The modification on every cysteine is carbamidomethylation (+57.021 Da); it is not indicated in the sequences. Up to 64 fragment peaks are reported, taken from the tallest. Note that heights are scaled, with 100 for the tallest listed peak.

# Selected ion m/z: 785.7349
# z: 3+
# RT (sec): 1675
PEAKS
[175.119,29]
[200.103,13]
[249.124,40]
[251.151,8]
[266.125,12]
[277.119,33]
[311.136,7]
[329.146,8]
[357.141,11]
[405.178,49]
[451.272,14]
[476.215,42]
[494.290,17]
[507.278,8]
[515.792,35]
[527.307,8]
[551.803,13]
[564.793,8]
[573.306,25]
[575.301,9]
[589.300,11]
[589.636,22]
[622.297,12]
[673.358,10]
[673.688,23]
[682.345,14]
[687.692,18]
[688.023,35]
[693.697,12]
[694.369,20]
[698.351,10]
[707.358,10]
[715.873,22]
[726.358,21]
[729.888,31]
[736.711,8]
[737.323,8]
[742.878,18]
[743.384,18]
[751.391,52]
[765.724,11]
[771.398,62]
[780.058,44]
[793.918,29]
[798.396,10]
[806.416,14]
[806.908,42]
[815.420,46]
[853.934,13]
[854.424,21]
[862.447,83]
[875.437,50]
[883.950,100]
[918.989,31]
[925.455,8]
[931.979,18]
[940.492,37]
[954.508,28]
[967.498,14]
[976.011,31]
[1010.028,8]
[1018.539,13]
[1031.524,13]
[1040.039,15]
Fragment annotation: 175.12 = y1+ +R, 451.27 = y7++, 515.79 = y8++ +E, 573.31 = y9++ +D, 715.87 = y12++ +GLD, 751.39 = y13++ +A, 815.42 = y14++ +Q, 883.95 = y15++ +H, 940.49 = y16++ +L, 976.01 = y17++ +A, 1040.04 = y18++ +Q, 693.70 = y18+++, 736.71 = y19+++ +E, 277.12 = b2+ +FE, 405.18 = b3+ +Q, 476.22 = b4+ +A, 589.30 = b5+ +L, 726.36 = b6+ +H, 854.42 = b7+ +Q, 925.46 = b8+ +A, 527.31 = y4-NH3+, 507.28 = y8-NH3++, 564.79 = y9-NH3++, 707.36 = y12-NH3++, 742.88 = y13-NH3++, 806.42 = y14-H2O++, 806.91 = y14-NH3++, 875.44 = y15-NH3++, 931.98 = y16-NH3++, 967.50 = y17-NH3++, 1031.52 = y18-NH3++, 249.12 = a2+, 780.06 = precursor-NH3+++, 200.10 = int(QA), 251.15 = int(LH), 266.13 = int(HQ), 311.14 = int(EQA-H2O), 329.15 = int(EQA), 743.38 = y13-NH3++ iso1
Matches:
#1 FEQALHQAGLDDESVK(+43.01)NRVR [85%]
Molecular formula: C99H159N33O34 | Calculated monoisotopic mass: 2354.1727 Da | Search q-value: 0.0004 | Protein: Uncharacterized protein (NITINOP_1656, A0A0S4KQJ4) | Neutral mass: 2354.183 Da

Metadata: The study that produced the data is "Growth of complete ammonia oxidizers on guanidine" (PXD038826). The biological source of the sample is Candidatus Nitrospira inopinata. The protease used was trypsin. MS/MS on Q Exactive HF, fragmentation by HCD.